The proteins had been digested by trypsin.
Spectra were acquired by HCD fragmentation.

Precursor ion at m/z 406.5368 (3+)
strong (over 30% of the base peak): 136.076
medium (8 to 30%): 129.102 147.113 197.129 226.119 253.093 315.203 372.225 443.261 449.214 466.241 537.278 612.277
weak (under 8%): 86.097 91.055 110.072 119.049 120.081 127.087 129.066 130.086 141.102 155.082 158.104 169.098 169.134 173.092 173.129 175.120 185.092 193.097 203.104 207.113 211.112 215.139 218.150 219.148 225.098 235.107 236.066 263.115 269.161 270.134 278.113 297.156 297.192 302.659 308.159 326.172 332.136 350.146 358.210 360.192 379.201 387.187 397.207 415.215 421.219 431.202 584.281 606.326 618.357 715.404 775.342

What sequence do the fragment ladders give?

In neutral form, the 3+ precursor at m/z 406.5368 has a mass of 1216.589 Da.

y fragments, read from the C-terminus, starting with one water and one proton (19.018):
y1 147.113: +128.095 = K
y2 218.150: +71.037 = A
y3 315.203: +97.053 = P
y4 372.225: +57.022 = G
y5 443.261: +71.036 = A
y6 606.326: +163.065 = Y
Remaining mass between the last y ion and MH+: 611.27 = residues left unassigned

b series, reading in from the N-terminus, initial value a proton (1.007):
b2 253.093: +252.086 = perhaps D + H (order unknown)
b3 350.146: +97.053 = P
b4 449.214: +99.068 = V
b5 612.277: +163.063 = Y
b6 775.342: +163.065 = Y

Sequence with mass gaps: (252.086 Da)PVYYAGPAK.

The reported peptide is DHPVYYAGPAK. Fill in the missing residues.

- DH: calculated 252.086, observed 252.086
Peptide mass: 1216.588 Da (calculated).

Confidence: confident
Identified fragments: y1 at 147.113, y2 at 218.150, y3 at 315.203, y3++ at 158.104, y4 at 372.225, y5 at 443.261, y6 at 606.326, b2 at 253.093, b3 at 350.146, b4 at 449.214, b5 at 612.277, b6 at 775.342, y1-H2O at 129.102, y1-NH3 at 130.086, y3-H2O at 297.192, b3-H2O at 332.136, b4-H2O at 431.202, a2 at 225.098, a4 at 421.219, a5 at 584.281, GP-CO internal at 127.087, AG internal at 129.066, PA-CO internal at 141.102, GP internal at 155.082, PA internal at 169.098, PV-CO internal at 169.134, PV internal at 197.129, YA-CO internal at 207.113, AGP internal at 226.119, YA internal at 235.107, AGPA internal at 297.156, PVY internal at 360.192, immonium H at 110.072, immonium Y at 136.076